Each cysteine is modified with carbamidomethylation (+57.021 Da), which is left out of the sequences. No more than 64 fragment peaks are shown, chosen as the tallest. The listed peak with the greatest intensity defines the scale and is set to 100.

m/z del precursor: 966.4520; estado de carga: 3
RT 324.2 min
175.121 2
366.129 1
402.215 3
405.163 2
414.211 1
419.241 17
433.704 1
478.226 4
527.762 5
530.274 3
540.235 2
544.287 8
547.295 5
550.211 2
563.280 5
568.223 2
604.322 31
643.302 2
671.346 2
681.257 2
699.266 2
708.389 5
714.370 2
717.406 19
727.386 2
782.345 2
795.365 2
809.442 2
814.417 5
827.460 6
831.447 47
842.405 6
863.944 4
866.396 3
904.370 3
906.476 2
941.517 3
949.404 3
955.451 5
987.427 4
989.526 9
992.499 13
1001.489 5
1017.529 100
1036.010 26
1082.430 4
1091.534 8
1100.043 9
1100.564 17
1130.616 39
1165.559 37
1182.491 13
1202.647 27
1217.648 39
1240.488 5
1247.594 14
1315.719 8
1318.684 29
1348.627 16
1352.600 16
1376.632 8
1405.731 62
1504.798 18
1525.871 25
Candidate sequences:
* TTSDYMQSAADSLVSTSLWNIGQPFR + a sodium ion in place of a proton (+21.982 Da) (site open): 90%
Measured neutral mass: 2896.334 Da
Peak assignments: y1 175.12, SDY internal 366.13, y3-17 402.22, b4 405.16, LWN internal 414.21, y3 419.24, y4-17 530.27, a5 540.24, y4 547.30, b5-18 550.21, b5 568.22, y5 604.32, b6-18 681.26, b6 699.27, y6 717.41, y14(2+) 809.44, y7-17 814.42, y7 831.45, y18(2+) 992.50, y8 1017.53, y19(2+) 1036.01, y20-17(2+) 1091.53, y20(2+) 1100.04, y9 1130.62, y21(2+) 1165.56, y10 1217.65, y11 1318.68, y12 1405.73, y13 1504.80

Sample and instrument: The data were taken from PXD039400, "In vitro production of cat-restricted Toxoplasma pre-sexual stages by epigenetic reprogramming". Species listed for the study: Homo sapiens and Toxoplasma gondii RH. Conditions of this sample: strain: RH AP2XII-1 mAID / AP2XI-2 mAID; material: infected human foreskin fibroblast cells; genotype: AP2XII-1 and AP2XI-2 conditional double knockdown (auxin-inducible degron); treatment: indole-3-acetic acid (AP2 depletion); time: 48 h; medium: DMEM with 10% fetal bovine serum. enzyme=trypsin. Recorded on Q Exactive HF.